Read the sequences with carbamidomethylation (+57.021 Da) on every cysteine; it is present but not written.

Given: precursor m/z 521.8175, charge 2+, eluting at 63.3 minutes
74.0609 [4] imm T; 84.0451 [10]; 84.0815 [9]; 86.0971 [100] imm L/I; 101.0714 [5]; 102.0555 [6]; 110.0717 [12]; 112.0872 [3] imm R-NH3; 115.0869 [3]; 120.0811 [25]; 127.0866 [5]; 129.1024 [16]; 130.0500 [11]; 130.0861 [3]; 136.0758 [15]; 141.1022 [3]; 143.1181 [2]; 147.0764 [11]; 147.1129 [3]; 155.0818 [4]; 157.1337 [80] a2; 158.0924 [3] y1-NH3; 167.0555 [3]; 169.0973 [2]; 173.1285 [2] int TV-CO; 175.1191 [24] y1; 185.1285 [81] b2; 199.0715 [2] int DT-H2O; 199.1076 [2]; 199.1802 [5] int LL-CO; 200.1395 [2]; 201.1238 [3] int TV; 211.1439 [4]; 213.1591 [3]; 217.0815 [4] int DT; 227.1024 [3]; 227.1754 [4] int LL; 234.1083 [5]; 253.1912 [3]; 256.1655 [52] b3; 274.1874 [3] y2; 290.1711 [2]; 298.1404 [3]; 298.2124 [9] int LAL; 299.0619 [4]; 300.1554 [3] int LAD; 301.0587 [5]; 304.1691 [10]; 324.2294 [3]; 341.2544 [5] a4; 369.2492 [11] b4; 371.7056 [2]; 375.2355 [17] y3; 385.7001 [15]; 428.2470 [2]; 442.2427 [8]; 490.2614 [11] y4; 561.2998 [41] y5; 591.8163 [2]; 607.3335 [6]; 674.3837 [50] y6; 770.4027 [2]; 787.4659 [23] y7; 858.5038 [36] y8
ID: ALALLADTVR, 0.99
Calculated mass: 1041.6182 Da | Mass error: +2.1 ppm | Share of listed intensity explained: 71% | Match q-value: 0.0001 | From protein: Cyclic nucleotide-binding domain protein (MXAN_4084, Q1D511) | Neutral mass: 1041.620 Da

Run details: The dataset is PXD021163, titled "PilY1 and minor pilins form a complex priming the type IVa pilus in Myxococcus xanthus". Sample origin: Myxococcus xanthus DK 1622. Experimental condition: strain: DK1622 derivative. Enzymatic digestion was performed using trypsin. Data were collected on Q Exactive.